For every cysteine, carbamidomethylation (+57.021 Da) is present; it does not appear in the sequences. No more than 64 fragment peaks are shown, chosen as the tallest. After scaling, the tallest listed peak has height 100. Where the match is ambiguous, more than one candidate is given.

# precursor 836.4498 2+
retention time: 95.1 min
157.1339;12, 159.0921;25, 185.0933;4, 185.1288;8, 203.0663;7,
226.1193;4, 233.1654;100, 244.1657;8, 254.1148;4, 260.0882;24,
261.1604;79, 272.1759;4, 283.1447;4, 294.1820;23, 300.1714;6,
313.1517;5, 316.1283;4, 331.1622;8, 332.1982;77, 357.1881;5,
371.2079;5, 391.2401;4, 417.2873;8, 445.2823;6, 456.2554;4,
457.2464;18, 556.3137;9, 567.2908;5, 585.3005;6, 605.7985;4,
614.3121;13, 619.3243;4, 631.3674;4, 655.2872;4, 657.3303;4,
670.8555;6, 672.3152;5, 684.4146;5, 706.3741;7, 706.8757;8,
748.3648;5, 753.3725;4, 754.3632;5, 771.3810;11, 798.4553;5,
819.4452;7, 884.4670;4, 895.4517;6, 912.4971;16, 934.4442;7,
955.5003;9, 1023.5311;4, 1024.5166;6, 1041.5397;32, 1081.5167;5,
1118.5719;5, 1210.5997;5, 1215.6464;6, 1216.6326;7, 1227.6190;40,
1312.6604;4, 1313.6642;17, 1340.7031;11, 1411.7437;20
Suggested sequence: FIALWENNKVYFK
Estimated confidence: very strong
Close rivals: -
PTMs: none; Formula: C83H118N18O19; Calculated mass: 1670.8821 Da; Bonds covered: 10 of 12; Observed mass: 1670.885 Da; Order not fixed by the main ion series: F1-I2, F12-K13
Peak labels: 157.1339 internal IA-CO, 159.0921 imm(W), 185.1288 internal IA, 233.1654 a2, 261.1604 b2, 272.1759 internal LW-CO, 294.1820 y2, 300.1714 internal LW, 316.1283 internal WE, 332.1982 b3, 357.1881 internal NNK, 371.2079 internal ALW, 417.2873 a4, 445.2823 b4, 456.2554 internal NNKV, 457.2464 y3, 556.3137 y4, 605.7985 y9-NH3(2+), 614.3121 y9(2+), 631.3674 b5, 670.8555 y10(2+), 684.4146 y5, 706.3741 y11(2+), 706.8757 y11(2+) isotope, 798.4553 y6, 912.4971 y7, 1023.5311 y8-H2O, 1024.5166 y8-NH3, 1041.5397 y8, 1210.5997 y9-NH3, 1215.6464 b10, 1227.6190 y9, 1340.7031 y10, 1411.7437 y11

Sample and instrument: The origin of the sample is Bombyx mori. Sample details: material: whole animal; time: pupa, day 3 post-pupation; stage: pupa. Protease used: trypsin. For these measurements the instrument was Orbitrap Exploris 480 and fragmentation was done by HCD.